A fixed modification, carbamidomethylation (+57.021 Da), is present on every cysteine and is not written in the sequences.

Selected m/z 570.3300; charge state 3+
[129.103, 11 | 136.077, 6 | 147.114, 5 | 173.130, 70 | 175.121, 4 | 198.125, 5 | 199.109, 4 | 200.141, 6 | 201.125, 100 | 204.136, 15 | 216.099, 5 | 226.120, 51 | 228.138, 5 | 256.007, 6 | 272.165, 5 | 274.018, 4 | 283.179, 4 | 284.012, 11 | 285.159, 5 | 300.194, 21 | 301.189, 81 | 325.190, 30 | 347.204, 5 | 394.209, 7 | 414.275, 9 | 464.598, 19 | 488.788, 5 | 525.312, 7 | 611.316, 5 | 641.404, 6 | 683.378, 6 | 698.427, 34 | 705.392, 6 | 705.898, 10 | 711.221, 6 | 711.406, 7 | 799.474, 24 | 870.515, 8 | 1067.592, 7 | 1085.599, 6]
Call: SLVPQVSQATGVQLPGK, probability 0.99
Modified residues: none | Theoretical neutral mass: 1707.9519 Da | Matched intensity: 86% | Bonds covered: 13 of 16 | Stretches of unproven order: S1-L2, P4-Q5, V12-Q13
Peak assignments: b2 (201.13) | y3 (301.19) | a2 (173.13) | int PQ (226.12) | y7 (698.43) | int VPQ (325.19) | y8 (799.47) | b3 (300.19) | y2 (204.14) | y1-H2O (129.10) | y14^2+ 13C (705.90) | y4 (414.28) | y9 (870.52) | y11-H2O (1067.59) | b5 (525.31) | b7 (711.41) | y11 (1085.60) | y14^2+ (705.39) | int QV-CO (200.14) | y6 (641.40) | int QV (228.14) | int PQVSQA (611.32) | int PQ-CO (198.13) | int GVQ (285.16) | int SQ (216.10) | y1 (147.11) | y3-H2O (283.18)

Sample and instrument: The material is from Homo sapiens. Proteolysis was carried out with trypsin. Which fragmentation method? HCD.